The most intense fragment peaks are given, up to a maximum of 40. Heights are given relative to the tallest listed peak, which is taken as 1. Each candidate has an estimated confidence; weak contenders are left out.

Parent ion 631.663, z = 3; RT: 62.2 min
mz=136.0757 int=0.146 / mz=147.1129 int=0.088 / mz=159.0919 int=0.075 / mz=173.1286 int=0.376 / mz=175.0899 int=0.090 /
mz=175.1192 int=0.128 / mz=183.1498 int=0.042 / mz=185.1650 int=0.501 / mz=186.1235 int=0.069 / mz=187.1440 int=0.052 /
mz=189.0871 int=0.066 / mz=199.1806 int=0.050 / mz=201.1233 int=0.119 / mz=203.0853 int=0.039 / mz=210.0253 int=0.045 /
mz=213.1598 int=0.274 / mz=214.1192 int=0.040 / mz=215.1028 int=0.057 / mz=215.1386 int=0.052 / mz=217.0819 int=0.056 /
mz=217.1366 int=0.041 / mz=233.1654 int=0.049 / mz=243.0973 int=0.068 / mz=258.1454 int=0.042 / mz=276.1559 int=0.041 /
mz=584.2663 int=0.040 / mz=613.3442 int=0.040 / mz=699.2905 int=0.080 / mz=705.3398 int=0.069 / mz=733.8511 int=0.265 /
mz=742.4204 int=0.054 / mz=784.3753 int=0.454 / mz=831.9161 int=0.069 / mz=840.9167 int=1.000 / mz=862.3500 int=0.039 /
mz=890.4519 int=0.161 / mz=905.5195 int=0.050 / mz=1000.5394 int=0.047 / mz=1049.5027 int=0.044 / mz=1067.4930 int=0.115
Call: IVLTGWRPGSGFTNTMR
Confidence: 90%
PTMs: none
Molecular formula: C84H133N25O23S
Matched intensity: 63%
Cleavages seen: 7 of 16
From protein: Pyruvate kinase PKM (PKM, P14618)
Position in protein: 510-526
Taxon: Homo sapiens
Measured neutral mass: 1891.967 Da
Fragment annotation: 840.92: y15(2+); 185.17: a2; 784.38: y14(2+); 213.16: b2; 733.85: y13(2+); 890.45: y16(2+); 175.12: y1; 1067.49: y10; 159.09: immonium W; 831.92: y15-H2O(2+); 705.34: y12(2+); 187.14: internal LT-CO; 215.14: internal LT

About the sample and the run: Sample from Homo sapiens. Sample details: material: lung tissue; clinical group: lung adenocarcinoma tumor; method: nanoLC-MS/MS, Q Exactive Plus, data-dependent, label-free. Dissociation method: HCD.